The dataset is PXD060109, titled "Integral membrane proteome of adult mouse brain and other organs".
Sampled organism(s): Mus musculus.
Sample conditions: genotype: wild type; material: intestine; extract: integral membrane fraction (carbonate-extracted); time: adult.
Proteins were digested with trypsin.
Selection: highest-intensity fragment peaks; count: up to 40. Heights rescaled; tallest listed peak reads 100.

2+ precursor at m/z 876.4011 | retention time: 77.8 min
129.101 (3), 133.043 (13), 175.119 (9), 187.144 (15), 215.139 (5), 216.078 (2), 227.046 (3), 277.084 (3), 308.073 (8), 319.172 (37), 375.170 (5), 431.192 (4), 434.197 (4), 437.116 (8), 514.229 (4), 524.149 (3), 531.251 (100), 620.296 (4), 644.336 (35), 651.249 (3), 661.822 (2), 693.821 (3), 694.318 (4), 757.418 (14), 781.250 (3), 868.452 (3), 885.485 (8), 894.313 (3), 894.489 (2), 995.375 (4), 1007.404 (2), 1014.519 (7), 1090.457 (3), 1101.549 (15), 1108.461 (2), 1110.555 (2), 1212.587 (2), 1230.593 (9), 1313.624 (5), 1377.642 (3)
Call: TLC[Carbamidomethyl]M[Oxidation]ESEQILPDGSR
Estimated confidence: secure, 99%
Elemental formula: C70H118N20O28S2 | Precursor mass error: +0.6 ppm | Share of listed intensity explained: 90% | Cleavages seen: 12 of 14 | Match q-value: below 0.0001 | Order taken from the database: T1-L2, G13-S14
Assignments: y5 531.251 | y3 319.172 | y6 644.336 | a2 187.144 | y10 1101.549 | y7 757.418 | imm C(cam) 133.043 | y11 1230.593 | y1 175.119 | y8 885.485 | C[Carbamidomethyl]M[Oxidation]E internal 437.116 | C[Carbamidomethyl]M[Oxidation] internal 308.073 | y9 1014.519 | b2 215.139 | y12-CH4SO 1313.624 | b3 375.170 | y4 434.197 | y5-NH3 514.229 | b8 995.375 | y12 1377.642 | b5 651.249 | M[Oxidation]E internal 277.084 | b9-H2O 1090.457 | C[Carbamidomethyl]M[Oxidation]ES internal 524.149 | y8-NH3 868.452 | y11-H2O 1212.587 | b9 1108.461